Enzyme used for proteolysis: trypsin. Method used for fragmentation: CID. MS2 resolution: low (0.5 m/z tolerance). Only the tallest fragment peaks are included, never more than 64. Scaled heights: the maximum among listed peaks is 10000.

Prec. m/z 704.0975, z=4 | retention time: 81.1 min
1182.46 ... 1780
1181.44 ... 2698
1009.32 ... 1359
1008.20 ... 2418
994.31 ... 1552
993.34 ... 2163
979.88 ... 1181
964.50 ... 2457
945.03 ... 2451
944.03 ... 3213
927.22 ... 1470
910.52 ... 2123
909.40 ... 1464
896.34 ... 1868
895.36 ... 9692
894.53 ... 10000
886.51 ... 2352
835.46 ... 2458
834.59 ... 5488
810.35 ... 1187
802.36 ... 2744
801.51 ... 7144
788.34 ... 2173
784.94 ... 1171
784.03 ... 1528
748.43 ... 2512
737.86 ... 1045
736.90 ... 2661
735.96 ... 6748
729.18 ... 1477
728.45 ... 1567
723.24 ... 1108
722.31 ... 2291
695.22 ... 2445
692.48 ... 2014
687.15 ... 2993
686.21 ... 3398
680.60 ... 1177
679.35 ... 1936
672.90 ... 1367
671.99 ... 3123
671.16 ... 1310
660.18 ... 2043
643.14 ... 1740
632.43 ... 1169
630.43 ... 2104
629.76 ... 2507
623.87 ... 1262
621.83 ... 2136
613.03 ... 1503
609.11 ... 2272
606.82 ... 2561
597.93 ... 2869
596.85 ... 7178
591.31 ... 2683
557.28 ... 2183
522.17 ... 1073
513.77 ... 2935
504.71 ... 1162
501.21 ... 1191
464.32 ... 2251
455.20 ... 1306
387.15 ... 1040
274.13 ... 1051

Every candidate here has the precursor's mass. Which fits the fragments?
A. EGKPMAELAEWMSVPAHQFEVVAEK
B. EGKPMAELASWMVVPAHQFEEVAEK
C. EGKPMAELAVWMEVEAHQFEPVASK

Answer: C
b and y ion matches: 9 for A, 9 for B and 23 for C.

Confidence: confident, 99%
Ions assigned: y5 501.21 | y6 630.43 | y11++ 621.83 | y13++ 735.96 | y14++ 801.51 | y15++ 894.53 | y15+++ 596.85 | y16++ 944.03 | b9++ 464.32 | b10++ 513.77 | b11++ 606.82 | b16++ 886.51 | b9-H2O 909.40 | b9-NH3 910.52